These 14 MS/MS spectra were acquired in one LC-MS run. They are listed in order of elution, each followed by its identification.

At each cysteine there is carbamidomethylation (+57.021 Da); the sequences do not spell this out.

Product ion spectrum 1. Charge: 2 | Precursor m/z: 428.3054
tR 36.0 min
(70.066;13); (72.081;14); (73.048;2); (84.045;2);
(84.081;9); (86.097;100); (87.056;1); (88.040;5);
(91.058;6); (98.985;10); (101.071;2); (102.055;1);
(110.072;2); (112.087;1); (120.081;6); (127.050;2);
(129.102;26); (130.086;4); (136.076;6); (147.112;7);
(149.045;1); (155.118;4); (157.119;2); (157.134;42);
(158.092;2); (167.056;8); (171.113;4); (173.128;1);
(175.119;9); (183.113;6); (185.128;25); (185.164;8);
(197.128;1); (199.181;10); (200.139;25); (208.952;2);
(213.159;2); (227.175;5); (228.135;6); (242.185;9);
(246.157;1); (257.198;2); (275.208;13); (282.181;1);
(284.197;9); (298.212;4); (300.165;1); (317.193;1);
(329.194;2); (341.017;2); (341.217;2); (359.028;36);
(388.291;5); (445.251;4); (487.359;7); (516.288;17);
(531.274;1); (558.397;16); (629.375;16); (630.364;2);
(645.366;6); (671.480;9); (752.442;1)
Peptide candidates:
1. ALIAVIKK	99%
Mods: none; Formula: C41H78N10O9; Explained intensity: 60%; Measured neutral mass: 854.596 Da; Residues the ladder does not order: A1-L2
Fragment matches: 72.081 [immonium V] | 84.081 [immonium K-NH3] | 86.097 [immonium L/I] | 129.102 [y1-H2O] | 130.086 [y1-NH3] | 147.112 [y1] | 157.134 [a2] | 171.113 [internal-AV] | 185.128 [b2] | 185.164 [internal-VI-CO] | 199.181 [internal-LI-CO] | 213.159 [internal-VI] | 227.175 [internal-LI] | 242.185 [internal-IK] | 257.198 [y2-H2O] | 275.208 [y2] | 284.197 [internal-IAV] | 298.212 [b3] | 388.291 [y3] | 487.359 [y4] | 558.397 [y5] | 671.480 [y6]

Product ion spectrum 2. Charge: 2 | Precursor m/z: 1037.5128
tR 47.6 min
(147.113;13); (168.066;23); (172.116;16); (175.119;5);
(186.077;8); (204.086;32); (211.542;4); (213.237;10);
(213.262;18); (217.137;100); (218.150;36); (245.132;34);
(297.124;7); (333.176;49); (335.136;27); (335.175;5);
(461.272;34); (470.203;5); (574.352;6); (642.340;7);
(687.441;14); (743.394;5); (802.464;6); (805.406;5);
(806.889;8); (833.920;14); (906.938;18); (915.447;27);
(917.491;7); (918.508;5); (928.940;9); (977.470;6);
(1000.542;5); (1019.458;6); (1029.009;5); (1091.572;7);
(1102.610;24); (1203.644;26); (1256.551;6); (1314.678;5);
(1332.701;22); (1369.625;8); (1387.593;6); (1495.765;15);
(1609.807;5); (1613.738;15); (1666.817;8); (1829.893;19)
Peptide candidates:
1. MIYGNYETGKDDLIKDAK	99%
Mods: none; Formula: C91H144N22O31S; Explained intensity: 74%; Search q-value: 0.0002; Measured neutral mass: 2073.011 Da; Residues the ladder does not order: M1-I2, G9-K10
Fragment matches: 147.113 [y1] | 217.137 [a2] | 218.150 [y2] | 245.132 [b2] | 333.176 [y3] | 335.136 [internal-YGN] | 461.272 [y4] | 574.352 [y5] | 687.441 [y6] | 802.464 [y7] | 805.406 [y14++] | 833.920 [y15++] | 906.938 [y16-NH3++] | 915.447 [y16++] | 917.491 [y8] | 928.940 [b16++] | 1029.009 [p-NH3++] | 1102.610 [y10] | 1203.644 [y11] | 1314.678 [y12-H2O] | 1332.701 [y12] | 1387.593 [b12] | 1495.765 [y13] | 1609.807 [y14] | 1613.738 [b14] | 1666.817 [y15] | 1829.893 [y16]

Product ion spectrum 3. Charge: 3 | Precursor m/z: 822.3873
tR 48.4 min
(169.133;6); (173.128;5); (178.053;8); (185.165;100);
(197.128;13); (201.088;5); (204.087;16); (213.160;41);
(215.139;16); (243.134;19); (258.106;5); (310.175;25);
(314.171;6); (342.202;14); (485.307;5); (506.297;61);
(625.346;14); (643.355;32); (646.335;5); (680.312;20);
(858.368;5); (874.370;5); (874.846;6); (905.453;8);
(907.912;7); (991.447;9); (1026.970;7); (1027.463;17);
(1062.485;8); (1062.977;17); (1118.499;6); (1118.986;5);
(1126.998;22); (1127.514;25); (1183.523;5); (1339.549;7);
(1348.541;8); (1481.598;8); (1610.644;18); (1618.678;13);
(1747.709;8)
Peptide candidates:
1. VLEAATEEERETSDFDHPVYK	90%
Mods: none; Formula: C107H161N27O40; Explained intensity: 66%; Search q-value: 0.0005; Taxon: Dreissena polymorpha; Measured neutral mass: 2464.140 Da; Residues the ladder does not order: V1-L2, T6-D14, F15-D16, P18-V19, Y20-K21
Fragment matches: 169.133 [internal-PV-CO] | 185.165 [a2] | 197.128 [internal-PV] | 201.088 [internal-EA] | 213.160 [b2] | 215.139 [internal-LE-CO] | 243.134 [internal-LE] | 310.175 [y2] | 314.171 [internal-LEA] | 342.202 [b3] | 506.297 [y4] | 643.355 [y5] | 905.453 [y7] | 991.447 [y16++] | 1026.970 [y17++] | 1027.463 [y17++ 13C] | 1062.485 [y18++] | 1118.499 [y19-NH3++] | 1126.998 [y19++]

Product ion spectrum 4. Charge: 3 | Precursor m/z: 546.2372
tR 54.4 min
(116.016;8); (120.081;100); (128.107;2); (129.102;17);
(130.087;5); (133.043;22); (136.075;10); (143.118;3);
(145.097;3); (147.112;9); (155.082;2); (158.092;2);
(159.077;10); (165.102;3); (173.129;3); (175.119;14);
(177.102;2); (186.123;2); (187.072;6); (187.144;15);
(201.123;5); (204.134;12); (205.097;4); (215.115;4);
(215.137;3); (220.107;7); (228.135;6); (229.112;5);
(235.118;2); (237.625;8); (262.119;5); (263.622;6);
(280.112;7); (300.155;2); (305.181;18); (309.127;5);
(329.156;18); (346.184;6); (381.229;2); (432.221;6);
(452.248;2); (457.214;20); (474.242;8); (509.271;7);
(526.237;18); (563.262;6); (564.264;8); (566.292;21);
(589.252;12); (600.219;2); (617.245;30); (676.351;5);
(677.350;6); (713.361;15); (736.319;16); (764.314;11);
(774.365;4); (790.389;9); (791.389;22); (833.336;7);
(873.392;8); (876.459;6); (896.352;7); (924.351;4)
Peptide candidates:
1. RGDQCFCFGGFTGK	99%
Mods: only the fixed ones; Formula: C70H101N21O21S2; Explained intensity: 64%; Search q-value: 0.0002; Measured neutral mass: 1635.690 Da; Residues the ladder does not order: R1-D3
Fragment matches: 120.081 [immonium F] | 129.102 [y1-H2O] | 130.087 [y1-NH3] | 133.043 [immonium C(cam)] | 147.112 [y1] | 159.077 [internal-TG] | 177.102 [internal-FG-CO] | 186.123 [y2-H2O] | 204.134 [y2] | 205.097 [internal-FG] | 220.107 [b4-H2O++] | 229.112 [b4++] | 262.119 [internal-FGG] | 305.181 [y3] | 309.127 [b5++] | 329.156 [b3] | 452.248 [y4] | 457.214 [b4] | 509.271 [y5] | 566.292 [y6] | 589.252 [a5] | 600.219 [b5-NH3] | 617.245 [b5] | 713.361 [y7] | 736.319 [a6] | 764.314 [b6] | 873.392 [y8] | 896.352 [a7] | 924.351 [b7]
Likely interfering peptide: DAINLMQER, charge 2, m/z 545.27; its peaks: 175.119 [y1] | 187.072 [b2] | 300.155 [b3] | 432.221 [y3] | 563.262 [y4] | 790.389 [y6]

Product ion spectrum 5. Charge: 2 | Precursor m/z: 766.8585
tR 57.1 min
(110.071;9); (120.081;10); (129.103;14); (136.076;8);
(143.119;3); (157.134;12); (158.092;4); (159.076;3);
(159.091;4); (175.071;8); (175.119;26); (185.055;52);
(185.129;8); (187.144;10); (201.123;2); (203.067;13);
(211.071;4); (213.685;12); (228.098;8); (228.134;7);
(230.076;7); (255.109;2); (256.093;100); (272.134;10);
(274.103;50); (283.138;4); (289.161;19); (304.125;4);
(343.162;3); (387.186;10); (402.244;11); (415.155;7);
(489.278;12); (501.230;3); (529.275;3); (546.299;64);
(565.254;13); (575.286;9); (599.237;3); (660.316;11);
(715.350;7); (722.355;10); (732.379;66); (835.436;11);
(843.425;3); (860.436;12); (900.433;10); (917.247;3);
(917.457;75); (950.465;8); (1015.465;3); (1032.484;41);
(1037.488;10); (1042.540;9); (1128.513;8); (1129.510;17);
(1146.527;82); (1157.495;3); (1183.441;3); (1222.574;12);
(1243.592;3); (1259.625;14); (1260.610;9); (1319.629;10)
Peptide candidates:
1. DSALNDGQWGSINR	99%
Mods: none; Formula: C63H97N21O24; Explained intensity: 78%; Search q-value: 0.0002; Taxon: Dreissena polymorpha; Measured neutral mass: 1531.702 Da; Residues the ladder does not order: D1-S2
Fragment matches: 157.134 [internal-AL-CO] | 158.092 [y1-NH3] | 159.076 [internal-SA] | 159.091 [immonium W] | 175.071 [a2] | 175.119 [y1] | 185.055 [b2-H2O] | 185.129 [internal-AL] | 201.123 [internal-SI] | 203.067 [b2] | 228.134 [internal-LN] | 230.076 [internal-ND] | 256.093 [b3-H2O] | 272.134 [y2-NH3] | 274.103 [b3] | 289.161 [y2] | 343.162 [internal-LND] | 387.186 [b4] | 402.244 [y3] | 415.155 [internal-NDGQ] | 489.278 [y4] | 501.230 [b5] | 529.275 [y5-NH3] | 546.299 [y5] | 565.254 [y10-NH3++] | 715.350 [y6-NH3] | 732.379 [y6] | 860.436 [y7] | 900.433 [y8-NH3] | 917.457 [y8] | 1015.465 [y9-NH3] | 1032.484 [y9] | 1128.513 [y10-H2O] | 1129.510 [y10-NH3] | 1146.527 [y10]

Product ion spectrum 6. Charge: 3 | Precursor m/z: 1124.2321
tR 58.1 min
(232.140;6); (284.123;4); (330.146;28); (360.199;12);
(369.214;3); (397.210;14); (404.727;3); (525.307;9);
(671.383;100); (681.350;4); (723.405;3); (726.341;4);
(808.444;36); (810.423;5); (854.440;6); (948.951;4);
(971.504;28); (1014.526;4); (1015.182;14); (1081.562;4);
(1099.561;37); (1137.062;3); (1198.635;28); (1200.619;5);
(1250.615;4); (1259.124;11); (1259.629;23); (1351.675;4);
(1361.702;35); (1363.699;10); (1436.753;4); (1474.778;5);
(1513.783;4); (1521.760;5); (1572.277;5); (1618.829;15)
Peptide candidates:
1. MPTPEGLKPEIKDNSDGSIYVQYHPTIQGR	90%
Mods: none; Formula: C148H232N40O48S; Explained intensity: 86%; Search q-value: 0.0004; Taxon: Dreissena polymorpha; Measured neutral mass: 3369.674 Da; Residues the ladder does not order: M1-T3, P4-L7, P9-D13, N14-D16, G17-S18, P25-I27, G29-R30
Fragment matches: 232.140 [y2] | 284.123 [internal-PEG] | 330.146 [b3] | 360.199 [y3] | 397.210 [internal-PEGL] | 404.727 [y7++] | 671.383 [y6] | 681.350 [y11++] | 726.341 [b7] | 808.444 [y7] | 854.440 [b8] | 948.951 [b18++] | 971.504 [y8] | 1081.562 [y9-H2O] | 1099.561 [y9] | 1137.062 [y20-H2O++] | 1198.635 [y10] | 1250.615 [y22-NH3++] | 1259.124 [y22++] | 1259.629 [y22++ 13C] | 1361.702 [y11] | 1436.753 [b13] | 1474.778 [y12] | 1618.829 [y14]

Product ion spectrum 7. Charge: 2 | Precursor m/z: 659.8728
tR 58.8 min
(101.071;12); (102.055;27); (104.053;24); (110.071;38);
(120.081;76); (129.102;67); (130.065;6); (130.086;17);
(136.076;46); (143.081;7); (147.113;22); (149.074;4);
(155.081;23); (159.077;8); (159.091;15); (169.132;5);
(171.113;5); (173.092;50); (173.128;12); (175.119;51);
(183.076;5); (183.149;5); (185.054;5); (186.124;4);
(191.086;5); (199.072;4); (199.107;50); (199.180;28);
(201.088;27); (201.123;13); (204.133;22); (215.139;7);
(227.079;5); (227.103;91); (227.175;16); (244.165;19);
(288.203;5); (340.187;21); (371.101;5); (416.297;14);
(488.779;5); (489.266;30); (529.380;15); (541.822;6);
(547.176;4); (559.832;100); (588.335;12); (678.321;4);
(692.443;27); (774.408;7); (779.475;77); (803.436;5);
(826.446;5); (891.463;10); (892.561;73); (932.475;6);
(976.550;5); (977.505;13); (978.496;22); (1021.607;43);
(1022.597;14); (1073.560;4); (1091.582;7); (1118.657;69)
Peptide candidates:
1. AEPELSYLLKR	99%
Mods: none; Formula: C60H99N15O18; Explained intensity: 60%; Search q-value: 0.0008; Taxon: Dreissena polymorpha; Measured neutral mass: 1317.731 Da; Residues the ladder does not order: A1-E2, L9-K10
Fragment matches: 102.055 [immonium E] | 136.076 [immonium Y] | 173.092 [a2] | 173.128 [internal-LS-CO] | 175.119 [y1] | 183.076 [b2-H2O] | 199.107 [internal-EP-CO] | 199.180 [internal-LL-CO] | 201.088 [b2] | 201.123 [internal-LS] | 227.103 [internal-EP] | 227.175 [internal-LL] | 340.187 [internal-PEL] | 416.297 [y3] | 529.380 [y4] | 559.832 [y9++] | 692.443 [y5] | 779.475 [y6] | 892.561 [y7] | 1021.607 [y8] | 1118.657 [y9]

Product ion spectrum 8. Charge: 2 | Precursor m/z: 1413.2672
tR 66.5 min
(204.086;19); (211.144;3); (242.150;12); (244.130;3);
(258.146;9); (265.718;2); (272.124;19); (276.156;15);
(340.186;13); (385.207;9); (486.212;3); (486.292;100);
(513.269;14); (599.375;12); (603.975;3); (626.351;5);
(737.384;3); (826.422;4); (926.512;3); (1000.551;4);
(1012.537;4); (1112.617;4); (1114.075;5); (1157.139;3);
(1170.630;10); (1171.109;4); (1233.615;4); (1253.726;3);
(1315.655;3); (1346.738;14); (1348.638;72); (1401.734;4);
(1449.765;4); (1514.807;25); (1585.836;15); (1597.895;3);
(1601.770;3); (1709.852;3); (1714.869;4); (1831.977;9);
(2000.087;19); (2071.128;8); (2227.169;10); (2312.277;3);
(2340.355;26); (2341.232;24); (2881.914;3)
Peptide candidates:
1. DGVLQIEAPAPHSVSAHKEFLIPIEK	99%
Mods: none; Formula: C129H205N33O38; Explained intensity: 58%; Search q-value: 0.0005; Taxon: Dreissena polymorpha; Measured neutral mass: 2824.520 Da; Residues the ladder does not order: D1-V3, P9-A10, P11-H12, V14-A16, K18-L21, P23-I24, E25-K26
Fragment matches: 211.144 [internal-IP] | 242.150 [internal-LQ] | 244.130 [a3] | 258.146 [y2-H2O] | 272.124 [b3] | 276.156 [y2] | 340.186 [internal-PIE] | 385.207 [b4] | 486.292 [y4] | 513.269 [b5] | 599.375 [y5] | 626.351 [b6] | 737.384 [b7-H2O] | 826.422 [b8] | 1000.551 [y18++] | 1114.075 [b21++] | 1157.139 [y21++] | 1170.630 [b22++] | 1253.726 [y10] | 1315.655 [b13] | 1346.738 [y25-H2O++] | 1597.895 [y14] | 1709.852 [b17] | 1831.977 [y16] | 2000.087 [y18] | 2071.128 [y19] | 2227.169 [b21]

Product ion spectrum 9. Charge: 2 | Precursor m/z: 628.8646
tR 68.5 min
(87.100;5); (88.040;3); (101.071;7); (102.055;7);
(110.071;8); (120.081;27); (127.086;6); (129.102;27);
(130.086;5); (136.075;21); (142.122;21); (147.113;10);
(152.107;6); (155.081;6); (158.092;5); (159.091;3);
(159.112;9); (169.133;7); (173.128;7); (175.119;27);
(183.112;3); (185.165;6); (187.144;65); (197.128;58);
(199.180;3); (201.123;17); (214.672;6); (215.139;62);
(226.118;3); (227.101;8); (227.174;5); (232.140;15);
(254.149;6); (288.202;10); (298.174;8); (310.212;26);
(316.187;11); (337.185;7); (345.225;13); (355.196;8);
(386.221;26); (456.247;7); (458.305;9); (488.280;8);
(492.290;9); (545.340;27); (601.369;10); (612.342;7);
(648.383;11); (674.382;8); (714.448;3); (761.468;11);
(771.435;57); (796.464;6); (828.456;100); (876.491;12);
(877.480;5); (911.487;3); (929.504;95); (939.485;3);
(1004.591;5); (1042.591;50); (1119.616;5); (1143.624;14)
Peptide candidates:
1. ITLTGPESIIGR	99%
Mods: none; Formula: C55H97N15O18; Explained intensity: 70%; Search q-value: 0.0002; Measured neutral mass: 1255.715 Da; Residues the ladder does not order: I1-T2
Fragment matches: 102.055 [immonium E] | 127.086 [internal-GP-CO] | 155.081 [internal-GP] | 158.092 [y1-NH3] | 173.128 [internal-SI-CO] | 175.119 [y1] | 183.112 [internal-SI-H2O] | 187.144 [a2] | 197.128 [b2-H2O] | 199.180 [internal-II-CO] | 201.123 [internal-SI] | 215.139 [b2] | 227.101 [internal-PE] | 227.174 [internal-II] | 232.140 [y2] | 298.174 [internal-TLT-H2O] | 310.212 [b3-H2O] | 316.187 [internal-TLT] | 345.225 [y3] | 386.221 [y7++] | 456.247 [y9-H2O++] | 458.305 [y4] | 545.340 [y5] | 674.382 [y6] | 771.435 [y7] | 828.456 [y8] | 911.487 [y9-H2O] | 929.504 [y9] | 1042.591 [y10]

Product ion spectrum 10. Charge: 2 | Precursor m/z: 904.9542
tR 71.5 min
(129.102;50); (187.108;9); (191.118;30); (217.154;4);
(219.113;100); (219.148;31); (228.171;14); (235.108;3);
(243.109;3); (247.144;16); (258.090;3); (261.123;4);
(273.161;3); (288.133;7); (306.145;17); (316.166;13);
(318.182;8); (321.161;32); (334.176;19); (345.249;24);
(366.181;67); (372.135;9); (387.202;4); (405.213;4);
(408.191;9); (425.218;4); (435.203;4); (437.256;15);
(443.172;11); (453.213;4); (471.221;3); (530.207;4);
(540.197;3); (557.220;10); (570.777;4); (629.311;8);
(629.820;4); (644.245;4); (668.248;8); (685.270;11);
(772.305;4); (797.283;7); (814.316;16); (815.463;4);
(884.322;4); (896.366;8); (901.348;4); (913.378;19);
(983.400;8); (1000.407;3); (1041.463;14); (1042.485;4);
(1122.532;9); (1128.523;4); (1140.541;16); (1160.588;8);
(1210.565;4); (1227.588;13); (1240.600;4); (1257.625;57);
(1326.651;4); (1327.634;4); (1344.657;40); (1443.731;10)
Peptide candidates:
1. FAFVSPCNANQEVKVV	99%
Mods: only the fixed ones; Formula: C81H125N21O24S; Explained intensity: 60%; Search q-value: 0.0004; Taxon: Dreissena polymorpha; Measured neutral mass: 1807.894 Da; Residues the ladder does not order: F1-A2, P6-A9, N10-V13
Fragment matches: 187.108 [internal-VS] | 191.118 [a2] | 217.154 [y2] | 219.113 [b2] | 219.148 [internal-FV-CO] | 228.171 [internal-VK] | 243.109 [internal-NQ] | 247.144 [internal-FV] | 258.090 [internal-PC] | 316.166 [internal-FVS-H2O] | 318.182 [internal-AFV] | 334.176 [internal-FVS] | 345.249 [y3] | 366.181 [b3] | 372.135 [internal-PCN] | 405.213 [internal-AFVS] | 443.172 [internal-PCNA] | 471.221 [internal-NQEV] | 629.311 [y11++] | 685.270 [internal-PCNANQ] | 815.463 [y7] | 1240.600 [y11-NH3] | 1257.625 [y11] | 1326.651 [y12-H2O] | 1327.634 [y12-NH3] | 1344.657 [y12] | 1443.731 [y13]

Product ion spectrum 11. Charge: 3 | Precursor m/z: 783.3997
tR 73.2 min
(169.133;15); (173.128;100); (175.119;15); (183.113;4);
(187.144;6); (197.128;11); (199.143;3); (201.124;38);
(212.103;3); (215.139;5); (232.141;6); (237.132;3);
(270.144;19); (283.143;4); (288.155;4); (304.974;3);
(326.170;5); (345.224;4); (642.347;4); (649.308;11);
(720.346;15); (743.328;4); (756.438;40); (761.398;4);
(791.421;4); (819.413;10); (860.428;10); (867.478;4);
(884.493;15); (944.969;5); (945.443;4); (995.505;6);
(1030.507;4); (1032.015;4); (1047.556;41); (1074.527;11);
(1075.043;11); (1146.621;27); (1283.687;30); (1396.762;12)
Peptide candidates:
1. SLSATCFNALHVYQPTNVLGR	99%
Mods: only the fixed ones; Formula: C103H162N30O31S; Explained intensity: 75%; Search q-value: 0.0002; Taxon: Dreissena polymorpha; Measured neutral mass: 2347.177 Da; Residues the ladder does not order: S1-L2, C6-F7, N8-A9, P15-V18
Fragment matches: 173.128 [a2] | 175.119 [y1] | 183.113 [b2-H2O] | 201.124 [b2] | 232.141 [y2] | 237.132 [internal-HV] | 270.144 [b3-H2O] | 288.155 [b3] | 345.224 [y3] | 642.347 [y11++] | 756.438 [y7] | 791.421 [y14++] | 867.478 [y8-NH3] | 884.493 [y8] | 944.969 [y16++] | 995.505 [y17++] | 1047.556 [y9] | 1074.527 [y19++] | 1146.621 [y10] | 1283.687 [y11] | 1396.762 [y12]

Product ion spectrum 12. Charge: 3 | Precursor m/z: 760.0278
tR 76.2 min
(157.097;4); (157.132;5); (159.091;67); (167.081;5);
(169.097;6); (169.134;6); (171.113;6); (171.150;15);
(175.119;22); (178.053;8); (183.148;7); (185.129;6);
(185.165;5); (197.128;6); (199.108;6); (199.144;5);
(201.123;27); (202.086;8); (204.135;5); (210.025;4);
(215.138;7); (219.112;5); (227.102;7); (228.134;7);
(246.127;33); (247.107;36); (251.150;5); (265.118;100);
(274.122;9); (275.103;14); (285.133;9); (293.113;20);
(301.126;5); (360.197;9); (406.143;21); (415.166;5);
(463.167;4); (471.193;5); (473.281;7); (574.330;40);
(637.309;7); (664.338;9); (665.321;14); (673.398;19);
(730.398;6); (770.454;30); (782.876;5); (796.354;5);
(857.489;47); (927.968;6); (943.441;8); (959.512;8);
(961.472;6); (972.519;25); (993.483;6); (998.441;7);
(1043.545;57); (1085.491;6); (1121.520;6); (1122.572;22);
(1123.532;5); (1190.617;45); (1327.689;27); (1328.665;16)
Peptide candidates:
1. EYMGGWNLHFADSPVTINAR	99%
Mods: none; Formula: C102H148N28O30S; Explained intensity: 67%; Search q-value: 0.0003; Taxon: Dreissena polymorpha; Measured neutral mass: 2277.062 Da; Residues the ladder does not order: E1-Y2, G4-L8, N18-A19
Fragment matches: 159.091 [immonium W] | 169.134 [internal-PV-CO] | 175.119 [y1] | 197.128 [internal-PV] | 201.123 [internal-VT] | 215.138 [internal-TI] | 219.112 [internal-FA] | 228.134 [internal-NL] | 251.150 [internal-LH] | 265.118 [a2] | 275.103 [b2-H2O] | 285.133 [internal-HF] | 293.113 [b2] | 360.197 [y3] | 406.143 [b3-H2O] | 463.167 [b4-H2O] | 473.281 [y4] | 574.330 [y5] | 664.338 [y12++] | 673.398 [y6] | 770.454 [y7] | 857.489 [y8] | 927.968 [y17++] | 972.519 [y9] | 993.483 [y18++] | 1043.545 [y10] | 1190.617 [y11] | 1327.689 [y12]

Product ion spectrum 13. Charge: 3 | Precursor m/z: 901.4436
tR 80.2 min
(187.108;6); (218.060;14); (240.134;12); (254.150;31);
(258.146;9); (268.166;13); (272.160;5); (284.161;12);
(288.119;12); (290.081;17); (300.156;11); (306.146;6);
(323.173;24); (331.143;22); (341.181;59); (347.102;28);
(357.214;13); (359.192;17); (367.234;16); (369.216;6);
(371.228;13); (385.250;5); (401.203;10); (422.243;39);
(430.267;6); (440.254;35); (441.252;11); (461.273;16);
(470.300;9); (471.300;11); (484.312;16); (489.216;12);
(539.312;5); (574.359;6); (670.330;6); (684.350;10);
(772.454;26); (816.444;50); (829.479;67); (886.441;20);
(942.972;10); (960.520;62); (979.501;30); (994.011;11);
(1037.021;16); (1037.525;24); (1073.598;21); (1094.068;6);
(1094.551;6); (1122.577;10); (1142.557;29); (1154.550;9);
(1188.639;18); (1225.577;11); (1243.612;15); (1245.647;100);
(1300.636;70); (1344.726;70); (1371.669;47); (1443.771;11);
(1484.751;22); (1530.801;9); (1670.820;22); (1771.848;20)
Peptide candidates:
1. LGCEGLSTLTGELAGTYYPLRGMDK	99%
Mods: only the fixed ones; Formula: C117H188N30O39S2; Explained intensity: 36%; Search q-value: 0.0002; Taxon: Dreissena polymorpha; Measured neutral mass: 2701.309 Da; Residues the ladder does not order: L1-C3, E4-L6, S7-T8, G11-E12, P19-K25
Fragment matches: 240.134 [internal-GLS-H2O] | 258.146 [internal-GLS] | 288.119 [internal-TGE] | 300.156 [internal-EGL] | 331.143 [b3] | 347.102 [internal-GCE] | 401.203 [internal-LTGE] | 670.330 [internal-PLRGMD] | 816.444 [y7] | 886.441 [y16++] | 942.972 [y17++] | 979.501 [y8] | 1037.021 [y19++] | 1037.525 [y19++ 13C] | 1142.557 [y9] | 1243.612 [y10] | 1300.636 [y11] | 1371.669 [y12] | 1484.751 [y13] | 1670.820 [y15] | 1771.848 [y16]
Likely interfering peptide: ATVSVVGDIMGPTLSNLK, charge 2, m/z 901.49; its peaks: 272.160 [b3] | 359.192 [b4] | 461.273 [y4] | 574.359 [y5] | 772.454 [y7] | 829.479 [y8] | 960.520 [y9] | 1073.598 [y10] | 1245.647 [y12] | 1344.726 [y13]

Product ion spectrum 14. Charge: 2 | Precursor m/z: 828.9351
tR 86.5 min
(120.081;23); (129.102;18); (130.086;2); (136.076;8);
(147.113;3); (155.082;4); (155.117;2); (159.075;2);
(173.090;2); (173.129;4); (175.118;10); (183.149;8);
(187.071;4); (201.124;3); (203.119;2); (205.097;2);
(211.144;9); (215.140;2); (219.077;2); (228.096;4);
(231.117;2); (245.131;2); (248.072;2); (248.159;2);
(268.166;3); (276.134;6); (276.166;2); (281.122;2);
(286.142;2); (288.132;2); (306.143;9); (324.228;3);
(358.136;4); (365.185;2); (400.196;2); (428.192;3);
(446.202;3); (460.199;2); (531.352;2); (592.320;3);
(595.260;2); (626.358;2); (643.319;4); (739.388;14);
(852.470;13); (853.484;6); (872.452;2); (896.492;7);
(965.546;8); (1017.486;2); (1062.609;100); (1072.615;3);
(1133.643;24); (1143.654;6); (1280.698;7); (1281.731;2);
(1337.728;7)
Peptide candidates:
1. MSTGFAPIIFNFGVR	99%
Mods: none; Formula: C78H117N19O19S; Explained intensity: 66%; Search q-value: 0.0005; Taxon: Dreissena polymorpha; Measured neutral mass: 1655.856 Da; Residues the ladder does not order: M1-S2, N11-V14
Fragment matches: 120.081 [immonium F] | 159.075 [internal-TG] | 175.118 [y1] | 183.149 [internal-PI-CO] | 205.097 [internal-GF] | 211.144 [internal-PI] | 219.077 [b2] | 276.134 [internal-GFA] | 288.132 [internal-TGF-H2O] | 306.143 [internal-TGF] | 324.228 [internal-PII] | 592.320 [y5] | 595.260 [b6] | 739.388 [y6] | 852.470 [y7] | 965.546 [y8] | 1062.609 [y9] | 1133.643 [y10] | 1280.698 [y11] | 1337.728 [y12]

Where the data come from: The sample originates from Dreissena polymorpha. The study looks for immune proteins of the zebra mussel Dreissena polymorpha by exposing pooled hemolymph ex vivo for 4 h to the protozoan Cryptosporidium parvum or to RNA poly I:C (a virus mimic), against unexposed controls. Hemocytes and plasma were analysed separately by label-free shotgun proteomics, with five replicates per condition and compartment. The digest was prepared with trypsin. Spectra were acquired on Q Exactive HF.